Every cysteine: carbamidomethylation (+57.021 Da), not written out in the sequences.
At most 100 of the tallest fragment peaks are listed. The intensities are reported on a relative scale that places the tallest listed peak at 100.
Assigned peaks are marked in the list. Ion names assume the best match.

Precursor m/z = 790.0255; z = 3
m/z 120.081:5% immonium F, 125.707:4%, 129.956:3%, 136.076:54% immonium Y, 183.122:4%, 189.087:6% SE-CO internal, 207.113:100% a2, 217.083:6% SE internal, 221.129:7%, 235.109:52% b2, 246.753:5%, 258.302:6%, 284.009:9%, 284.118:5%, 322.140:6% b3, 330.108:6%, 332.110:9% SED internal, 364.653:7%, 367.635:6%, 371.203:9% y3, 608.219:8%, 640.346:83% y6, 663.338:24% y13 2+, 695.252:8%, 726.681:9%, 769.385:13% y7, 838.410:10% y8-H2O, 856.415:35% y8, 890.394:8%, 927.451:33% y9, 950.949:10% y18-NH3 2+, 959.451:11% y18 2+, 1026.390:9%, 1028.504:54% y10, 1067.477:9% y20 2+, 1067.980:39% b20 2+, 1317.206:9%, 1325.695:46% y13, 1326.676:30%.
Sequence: AYSEDFENSPSLTASEPTAHSK [secure, 99%]
Molecular formula: C101H150N26O40 | Theoretical neutral mass: 2367.0503 Da | Error: +1.9 ppm | Intensity explained: 81% | Measured neutral mass: 2367.055 Da | Residues whose order the peaks leave open: A1-Y2, D5-S9, P10-L12, P17-A19, S21-K22

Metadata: The sample originates from Homo sapiens. Fragmentation type: HCD.